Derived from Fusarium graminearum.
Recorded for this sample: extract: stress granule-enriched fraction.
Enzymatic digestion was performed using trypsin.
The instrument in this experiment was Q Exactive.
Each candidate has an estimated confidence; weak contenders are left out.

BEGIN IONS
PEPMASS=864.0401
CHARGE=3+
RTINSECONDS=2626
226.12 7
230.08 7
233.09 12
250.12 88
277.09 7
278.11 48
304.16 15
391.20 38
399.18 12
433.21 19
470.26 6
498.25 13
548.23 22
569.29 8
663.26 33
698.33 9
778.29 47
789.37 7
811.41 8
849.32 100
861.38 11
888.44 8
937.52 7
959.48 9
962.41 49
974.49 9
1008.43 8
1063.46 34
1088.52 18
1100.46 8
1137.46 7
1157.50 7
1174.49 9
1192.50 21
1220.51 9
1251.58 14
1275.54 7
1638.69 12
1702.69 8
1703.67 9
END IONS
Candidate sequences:
1) NYIFGGHVAEYM[Oxidation]ETLADDDEER (0.99)
Elemental formula: C111H160N28O42S; Theoretical neutral mass: 2589.0966 Da; Error: +0.7 ppm; Matched intensity: 82%; Bonds covered: 16 of 21; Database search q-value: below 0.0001; Protein match: Large ribosomal subunit protein uL18 C-terminal eukaryotes domain-containing protein (FUG_LOCUS178998, A0A2H3GVD0); Residues: 199-220; Protein's organism: Gibberella zeae
Peak annotations: 304.16: y2, 433.21: y3, 548.23: y4, 663.26: y5, 778.29: y6, 849.32: y7, 962.41: y8, 1063.46: y9, 1192.50: y10, 1702.69: y14, 1100.46: y19²⁺, 278.11: b2, 391.20: b3, 789.37: b7, 888.44: b8, 959.48: b9, 1088.52: b10, 1251.58: b11, 1174.49: y10-H2O, 1275.54: y11-CH4SO, 1638.69: y14-CH4SO, 250.12: a2, 277.09: int(M[Oxidation]E), 399.18: int(FGGH)